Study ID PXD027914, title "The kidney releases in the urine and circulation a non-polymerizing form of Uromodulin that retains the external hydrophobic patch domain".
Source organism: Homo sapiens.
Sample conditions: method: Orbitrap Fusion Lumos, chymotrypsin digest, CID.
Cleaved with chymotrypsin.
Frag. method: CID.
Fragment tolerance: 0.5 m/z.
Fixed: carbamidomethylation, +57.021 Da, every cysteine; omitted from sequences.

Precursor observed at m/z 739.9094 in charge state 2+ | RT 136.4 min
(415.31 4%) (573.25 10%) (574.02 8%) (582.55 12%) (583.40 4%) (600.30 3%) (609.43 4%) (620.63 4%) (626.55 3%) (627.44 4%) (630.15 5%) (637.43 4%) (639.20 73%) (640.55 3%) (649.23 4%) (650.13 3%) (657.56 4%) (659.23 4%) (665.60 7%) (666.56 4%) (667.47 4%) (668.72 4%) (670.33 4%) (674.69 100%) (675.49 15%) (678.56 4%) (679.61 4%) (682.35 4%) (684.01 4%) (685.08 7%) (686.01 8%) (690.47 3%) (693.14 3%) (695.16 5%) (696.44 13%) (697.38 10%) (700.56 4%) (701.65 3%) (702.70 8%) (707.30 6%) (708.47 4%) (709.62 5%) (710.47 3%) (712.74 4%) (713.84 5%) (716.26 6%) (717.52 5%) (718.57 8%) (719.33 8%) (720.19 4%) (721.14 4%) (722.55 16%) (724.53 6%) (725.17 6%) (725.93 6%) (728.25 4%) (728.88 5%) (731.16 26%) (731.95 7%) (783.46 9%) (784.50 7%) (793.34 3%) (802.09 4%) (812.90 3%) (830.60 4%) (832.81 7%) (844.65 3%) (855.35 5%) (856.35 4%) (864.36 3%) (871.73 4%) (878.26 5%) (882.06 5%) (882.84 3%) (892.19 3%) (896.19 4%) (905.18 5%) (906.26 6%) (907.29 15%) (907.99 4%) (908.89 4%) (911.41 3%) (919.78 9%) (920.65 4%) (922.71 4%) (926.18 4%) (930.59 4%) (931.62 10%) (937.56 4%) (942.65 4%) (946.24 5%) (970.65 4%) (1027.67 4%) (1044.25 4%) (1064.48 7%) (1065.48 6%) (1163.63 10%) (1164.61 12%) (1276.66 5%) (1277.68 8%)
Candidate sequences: {"SPVPEDAPLGTVIAL": "very likely, 90%"}
Theoretical neutral mass: 1477.8028 Da
Error: +1.0 ppm
Intensity explained: 11%
Source protein: Protocadherin gamma-C3 (PCDHGC3, Q9UN70)
Protein positions: 359-373
Observed mass: 1477.804 Da
Order not shown by the fragments: S1-A7, G10-T11, I13-L15
Identified fragments: 415.31 y4; 573.25 y6; 783.46 y8; 696.44 b7; 793.34 b8; 1064.48 b11; 1163.63 b12; 731.16 prec-H2O^2+